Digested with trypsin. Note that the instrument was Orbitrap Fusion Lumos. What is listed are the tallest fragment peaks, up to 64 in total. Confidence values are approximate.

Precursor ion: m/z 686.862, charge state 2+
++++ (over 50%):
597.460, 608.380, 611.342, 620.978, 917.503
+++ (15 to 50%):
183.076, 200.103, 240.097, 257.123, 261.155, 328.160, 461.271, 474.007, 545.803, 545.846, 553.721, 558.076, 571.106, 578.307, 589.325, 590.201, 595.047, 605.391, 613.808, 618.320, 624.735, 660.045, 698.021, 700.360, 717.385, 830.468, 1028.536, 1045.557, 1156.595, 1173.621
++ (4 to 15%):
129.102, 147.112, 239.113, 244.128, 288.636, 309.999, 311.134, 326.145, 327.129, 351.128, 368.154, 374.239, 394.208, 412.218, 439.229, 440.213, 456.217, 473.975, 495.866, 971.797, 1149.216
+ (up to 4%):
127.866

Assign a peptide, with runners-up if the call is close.
AQQQSIQQSINK (99%)

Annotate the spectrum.
129.102 y1-H2O; 147.112 y1; 183.076 b2-NH3; 200.103 b2; 244.128 y2-NH3; 261.155 y2; 311.134 b3-NH3; 328.160 b3; 374.239 y3; 456.217 b4; 461.271 y4; 578.307 y10-H2O^2+; 589.325 y5; 700.360 y6-NH3; 717.385 y6; 830.468 y7; 917.503 y8; 1028.536 y9-NH3; 1045.557 y9; 1156.595 y10-NH3; 1173.621 y10